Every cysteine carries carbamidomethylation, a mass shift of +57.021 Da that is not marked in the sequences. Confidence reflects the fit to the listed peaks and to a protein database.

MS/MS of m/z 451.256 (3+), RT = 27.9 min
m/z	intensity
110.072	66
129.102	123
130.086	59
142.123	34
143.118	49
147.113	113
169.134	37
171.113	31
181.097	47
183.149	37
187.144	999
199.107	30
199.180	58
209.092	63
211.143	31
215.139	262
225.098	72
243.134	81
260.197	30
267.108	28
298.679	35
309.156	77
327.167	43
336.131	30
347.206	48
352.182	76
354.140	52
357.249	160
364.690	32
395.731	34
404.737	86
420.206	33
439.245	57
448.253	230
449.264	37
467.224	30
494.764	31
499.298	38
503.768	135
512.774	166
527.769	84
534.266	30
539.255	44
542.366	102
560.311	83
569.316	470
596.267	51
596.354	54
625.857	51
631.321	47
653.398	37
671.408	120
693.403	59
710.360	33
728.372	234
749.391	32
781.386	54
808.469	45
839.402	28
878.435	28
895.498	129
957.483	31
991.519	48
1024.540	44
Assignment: TLIESHEGKPLK
P(correct): 0.99
Other candidates: none found
Modifications: none
Calculated mass: 1350.7507 Da
Explained intensity: 71%
Backbone bonds with an ion: 10 of 11
Source protein: Golgi reassembly-stacking protein 1 (GORASP1, Q9BQQ3)
Observed mass: 1350.746 Da
Residues whose order the peaks leave open: G8-K9
Marked peaks:
110.072  imm. H
129.102  y1-H2O
130.086  y1-NH3
147.113  y1
183.149  internal PL-CO
187.144  a2
211.143  internal PL
215.139  b2
225.098  internal SH
243.134  internal IE
260.197  y2
267.108  internal HE
336.131  internal ESH-H2O
354.140  internal ESH
357.249  y3
395.731  y7-H2O++
404.737  y7++
439.245  y8-H2O++
448.253  y8++
467.224  internal IESH
503.768  y9-H2O++
512.774  y9++
542.366  y5
560.311  y10-H2O++
569.316  y10++
625.857  y11++
653.398  y6-H2O
671.408  y6
808.469  y7
895.498  y8
1024.540  y9

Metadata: Source species: Homo sapiens. Fragmentation | HCD.